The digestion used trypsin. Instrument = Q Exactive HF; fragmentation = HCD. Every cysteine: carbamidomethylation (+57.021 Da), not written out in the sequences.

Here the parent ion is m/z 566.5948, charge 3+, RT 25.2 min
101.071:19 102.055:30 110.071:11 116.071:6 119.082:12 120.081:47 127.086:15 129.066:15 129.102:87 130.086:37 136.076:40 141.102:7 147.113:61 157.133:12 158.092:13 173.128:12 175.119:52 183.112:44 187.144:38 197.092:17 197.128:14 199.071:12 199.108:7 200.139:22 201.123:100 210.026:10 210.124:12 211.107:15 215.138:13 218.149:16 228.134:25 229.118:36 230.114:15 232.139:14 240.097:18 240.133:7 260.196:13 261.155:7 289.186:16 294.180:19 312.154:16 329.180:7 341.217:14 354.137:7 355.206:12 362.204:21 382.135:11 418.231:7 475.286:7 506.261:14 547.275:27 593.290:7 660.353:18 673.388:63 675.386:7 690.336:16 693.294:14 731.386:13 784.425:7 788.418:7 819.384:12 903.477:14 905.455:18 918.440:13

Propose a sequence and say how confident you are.
KFECESEGAIEEAAK
Estimated probability: 99%

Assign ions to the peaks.
102.055: Imm-E, 120.081: Imm-F, 129.102: y1-H2O, 130.086: y1-NH3, 147.113: y1, 200.139: y2-H2O, 201.123: y2-NH3, 218.149: y2, 289.186: y3, 418.231: y4, 547.275: y5, 660.353: y6, 731.386: y7, 788.418: y8

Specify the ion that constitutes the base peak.
The signal at m/z 201.123 corresponds to y2-NH3, namely the last 2 residues (AK), charge 1+ after loss of ammonia.

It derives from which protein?
Porphobilinogen deaminase, chloroplastic (PTTT1_LOCUS54484, A0A8J9TGU4), residues 280 to 294.

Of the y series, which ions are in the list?
y1, y2, y3, y4, y5, y6, y7 and y8.